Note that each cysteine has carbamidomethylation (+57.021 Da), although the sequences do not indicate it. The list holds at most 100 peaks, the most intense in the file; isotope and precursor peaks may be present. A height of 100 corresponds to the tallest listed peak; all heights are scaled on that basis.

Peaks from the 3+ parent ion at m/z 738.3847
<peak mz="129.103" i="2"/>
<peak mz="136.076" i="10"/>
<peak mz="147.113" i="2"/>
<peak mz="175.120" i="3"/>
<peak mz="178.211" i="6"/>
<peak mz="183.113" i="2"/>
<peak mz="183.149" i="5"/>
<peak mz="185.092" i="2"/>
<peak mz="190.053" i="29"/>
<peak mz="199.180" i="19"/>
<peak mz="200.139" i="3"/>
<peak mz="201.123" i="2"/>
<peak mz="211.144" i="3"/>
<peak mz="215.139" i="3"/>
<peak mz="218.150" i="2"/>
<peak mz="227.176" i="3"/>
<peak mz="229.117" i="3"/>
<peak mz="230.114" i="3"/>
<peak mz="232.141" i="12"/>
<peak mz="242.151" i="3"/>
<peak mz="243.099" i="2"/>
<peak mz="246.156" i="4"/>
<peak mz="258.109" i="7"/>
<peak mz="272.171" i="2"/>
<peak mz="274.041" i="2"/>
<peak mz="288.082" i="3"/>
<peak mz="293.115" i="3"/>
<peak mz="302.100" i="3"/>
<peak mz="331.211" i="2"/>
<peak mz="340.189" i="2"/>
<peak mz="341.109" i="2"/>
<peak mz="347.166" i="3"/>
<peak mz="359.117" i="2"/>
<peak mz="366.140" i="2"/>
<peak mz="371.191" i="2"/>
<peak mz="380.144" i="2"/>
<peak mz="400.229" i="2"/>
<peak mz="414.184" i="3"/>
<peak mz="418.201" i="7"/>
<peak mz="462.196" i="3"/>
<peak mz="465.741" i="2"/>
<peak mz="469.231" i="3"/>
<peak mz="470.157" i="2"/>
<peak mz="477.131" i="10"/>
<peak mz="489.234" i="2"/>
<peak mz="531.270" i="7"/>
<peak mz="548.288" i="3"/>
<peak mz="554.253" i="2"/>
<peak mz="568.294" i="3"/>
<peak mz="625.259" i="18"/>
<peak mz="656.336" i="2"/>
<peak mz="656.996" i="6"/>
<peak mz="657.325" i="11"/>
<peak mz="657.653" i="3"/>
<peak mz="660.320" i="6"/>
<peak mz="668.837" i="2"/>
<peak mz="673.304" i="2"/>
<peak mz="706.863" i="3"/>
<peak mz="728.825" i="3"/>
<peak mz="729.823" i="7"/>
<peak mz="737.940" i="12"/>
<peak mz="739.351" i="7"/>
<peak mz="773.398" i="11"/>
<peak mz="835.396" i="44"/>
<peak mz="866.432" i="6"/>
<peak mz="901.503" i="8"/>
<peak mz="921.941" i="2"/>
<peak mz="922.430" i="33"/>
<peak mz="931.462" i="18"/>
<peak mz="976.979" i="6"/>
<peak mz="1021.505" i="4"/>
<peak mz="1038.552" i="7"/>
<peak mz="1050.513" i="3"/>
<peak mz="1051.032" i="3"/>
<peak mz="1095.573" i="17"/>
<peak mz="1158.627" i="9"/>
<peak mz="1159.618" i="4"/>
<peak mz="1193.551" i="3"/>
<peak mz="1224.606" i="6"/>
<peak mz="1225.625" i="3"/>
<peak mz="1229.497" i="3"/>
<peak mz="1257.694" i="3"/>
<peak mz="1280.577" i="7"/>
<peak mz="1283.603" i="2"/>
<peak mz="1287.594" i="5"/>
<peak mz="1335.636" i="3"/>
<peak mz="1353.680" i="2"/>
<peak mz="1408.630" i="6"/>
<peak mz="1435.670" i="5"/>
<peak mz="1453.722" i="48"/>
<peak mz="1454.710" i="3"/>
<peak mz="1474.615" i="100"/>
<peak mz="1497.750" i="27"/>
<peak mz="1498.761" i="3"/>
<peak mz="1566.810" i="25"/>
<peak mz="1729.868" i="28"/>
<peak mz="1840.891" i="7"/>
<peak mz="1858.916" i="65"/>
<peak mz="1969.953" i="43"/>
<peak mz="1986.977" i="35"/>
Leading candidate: ILQEYITQEGHKLEMQPR
Confidence: 99%
Other contenders: -
PTMs: none
Theoretical neutral mass: 2212.1310 Da
Share of listed intensity explained: 43%
Annotation:
m/z 175.120: y1
m/z 272.171: y2
m/z 400.229: y3
m/z 531.270: y4
m/z 660.320: y5
m/z 773.398: y6
m/z 901.503: y7
m/z 1038.552: y8
m/z 1095.573: y9
m/z 548.288: y9^2
m/z 1224.606: y10
m/z 1453.722: y12
m/z 1566.810: y13
m/z 1729.868: y14
m/z 1858.916: y15
m/z 1986.977: y16
m/z 1050.513: y17^2
m/z 227.176: b2
m/z 1335.636: y11-NH3
m/z 1840.891: y15-H2O
m/z 1969.953: y16-NH3
m/z 199.180: a2
m/z 215.139: IT internal
m/z 230.114: TQ internal
m/z 242.151: LQ internal
m/z 258.109: QE internal
m/z 293.115: EY internal
m/z 371.191: LQE internal
m/z 136.076: immonium Y

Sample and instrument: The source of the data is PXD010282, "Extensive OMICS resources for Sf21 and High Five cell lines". Species listed for the study: Spodoptera frugiperda and Trichoplusia ni. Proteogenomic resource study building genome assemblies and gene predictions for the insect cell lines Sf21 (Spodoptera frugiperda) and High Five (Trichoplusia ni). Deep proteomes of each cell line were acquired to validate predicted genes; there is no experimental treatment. Recorded for this sample: strain: High Five; material: cells; extract: tryptic peptides, high pH reversed-phase prefractionated; method: MaxQuant Andromeda peak list, HCD FTMS. Protein cleavage by trypsin. Fragment m/z values are singly charged equivalents where a charge could be assigned, and as recorded otherwise.